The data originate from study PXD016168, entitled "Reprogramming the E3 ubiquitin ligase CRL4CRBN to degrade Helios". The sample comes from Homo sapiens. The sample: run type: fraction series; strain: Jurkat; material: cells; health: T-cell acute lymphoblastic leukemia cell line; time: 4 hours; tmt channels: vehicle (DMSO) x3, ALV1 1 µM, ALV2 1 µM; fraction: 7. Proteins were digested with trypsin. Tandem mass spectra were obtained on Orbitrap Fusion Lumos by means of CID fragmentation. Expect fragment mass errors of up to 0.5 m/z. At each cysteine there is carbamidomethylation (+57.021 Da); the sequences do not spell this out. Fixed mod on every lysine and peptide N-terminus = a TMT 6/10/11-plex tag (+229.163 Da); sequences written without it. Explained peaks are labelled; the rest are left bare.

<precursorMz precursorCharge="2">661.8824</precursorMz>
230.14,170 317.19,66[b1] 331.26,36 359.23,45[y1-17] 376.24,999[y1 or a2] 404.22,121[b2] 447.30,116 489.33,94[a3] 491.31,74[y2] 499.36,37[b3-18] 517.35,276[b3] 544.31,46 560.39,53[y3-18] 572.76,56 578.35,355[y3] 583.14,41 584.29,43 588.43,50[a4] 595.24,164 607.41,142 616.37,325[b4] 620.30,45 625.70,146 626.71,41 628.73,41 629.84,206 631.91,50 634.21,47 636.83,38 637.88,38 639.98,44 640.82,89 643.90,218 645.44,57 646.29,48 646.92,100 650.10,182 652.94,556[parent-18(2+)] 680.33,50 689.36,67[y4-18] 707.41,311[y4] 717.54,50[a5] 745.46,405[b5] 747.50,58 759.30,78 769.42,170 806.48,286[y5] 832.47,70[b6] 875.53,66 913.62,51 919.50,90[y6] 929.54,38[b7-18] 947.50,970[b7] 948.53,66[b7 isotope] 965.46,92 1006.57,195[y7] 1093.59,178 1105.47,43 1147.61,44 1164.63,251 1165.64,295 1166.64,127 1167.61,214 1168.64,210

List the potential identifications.
SSLVESDK
Confidence in the match: 99%

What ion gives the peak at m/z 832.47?
m/z 832.47 is b6: the first 6 residues (SSLVES), charge 1+.

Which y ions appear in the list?
y2, y3, y4, y5, y6 and y7.

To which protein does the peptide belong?
Midasin (MDN1, Q9NU22), residues 3987 to 3994.